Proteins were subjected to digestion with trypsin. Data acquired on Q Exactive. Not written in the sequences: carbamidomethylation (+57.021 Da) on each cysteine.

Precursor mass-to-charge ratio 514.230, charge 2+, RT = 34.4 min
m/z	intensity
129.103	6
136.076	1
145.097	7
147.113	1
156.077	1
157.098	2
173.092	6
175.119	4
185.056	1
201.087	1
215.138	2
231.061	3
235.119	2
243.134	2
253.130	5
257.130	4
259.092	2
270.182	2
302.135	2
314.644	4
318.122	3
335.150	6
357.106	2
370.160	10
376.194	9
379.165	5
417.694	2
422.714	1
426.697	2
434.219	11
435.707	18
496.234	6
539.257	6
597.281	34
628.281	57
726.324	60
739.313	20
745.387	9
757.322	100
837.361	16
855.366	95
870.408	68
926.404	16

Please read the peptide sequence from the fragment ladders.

Precursor m/z 514.230, charge 2+, neutral mass 1026.445 Da.

In the y series, reading runs from the C-terminus and begins at water plus a proton (19.018):
y1 175.119: +156.101 = R
y2 335.150: +160.031 = C(+57.02)
y3 434.219: +99.069 = V
y4 597.281: +163.062 = Y
y5 726.324: +129.043 = E
y6 855.366: +129.042 = E
y7 926.404: +71.038 = A
Delta (MH+ - last y): 101.05 = T

With a proton (1.007) as the starting point, the b ladder from the N-terminus reads:
b2 173.092: +172.085 = tentatively A + T, order unknown
b3 302.135: +129.043 = E

The spectrum is assigned to TAEEYVCR, calculated mass 1026.444 Da.

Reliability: 99%
Fragment matches: [(136.076, "imm Y"), (145.097, "a2"), (173.092, "b2"), (175.119, "y1"), (201.087, "int. AE"), (259.092, "int. EE"), (302.135, "b3"), (318.122, "y2-NH3"), (335.150, "y2"), (434.219, "y3"), (597.281, "y4"), (726.324, "y5"), (837.361, "y6-H2O"), (855.366, "y6"), (926.404, "y7")]